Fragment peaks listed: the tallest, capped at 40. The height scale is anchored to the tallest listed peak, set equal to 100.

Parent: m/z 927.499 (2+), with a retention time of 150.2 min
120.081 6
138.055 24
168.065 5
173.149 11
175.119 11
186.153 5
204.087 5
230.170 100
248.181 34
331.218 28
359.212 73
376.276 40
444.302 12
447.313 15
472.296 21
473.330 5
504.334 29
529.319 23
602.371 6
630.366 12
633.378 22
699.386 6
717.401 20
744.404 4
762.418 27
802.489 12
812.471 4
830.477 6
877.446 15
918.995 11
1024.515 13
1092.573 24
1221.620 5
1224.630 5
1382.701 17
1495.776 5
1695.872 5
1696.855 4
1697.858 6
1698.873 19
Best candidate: [TMT6plex]-EIGTSLFDEEGAK[TMT6plex] - secure, 99%
Modifications: a TMT 6/10/11-plex tag on the N-terminus and a TMT 6/10/11-plex tag on K13 | Formula: C76[13C]8H134N16[15N]2O28 | Calculated monoisotopic mass: 1852.9824 Da | Share of listed intensity explained: 79% | Bond coverage: 12 of 12 | Protein's organism: Homo sapiens | Observed mass: 1852.983 Da | Cleavage: one end was not made by the enzyme | Stretches of unproven order: none
Assigned peaks:
120.081  Imm-F
230.170  intact tag
331.218  a1
359.212  b1
376.276  y1
444.302  a2
447.313  y2
472.296  b2
504.334  y3
529.319  b3
602.371  a4
630.366  b4
633.378  y4
699.386  b5-H2O
717.401  b5
744.404  y5-H2O
762.418  y5
802.489  a6
812.471  b6-H2O
830.477  b6
877.446  y6
1024.515  y7
1092.573  b8
1221.620  b9
1224.630  y9
1382.701  y11
1495.776  y12

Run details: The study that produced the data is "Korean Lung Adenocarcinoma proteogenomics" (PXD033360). The specimen is from Homo sapiens. The proteins had been digested by trypsin. The instrument in this experiment was Q Exactive; ions were fragmented by HCD.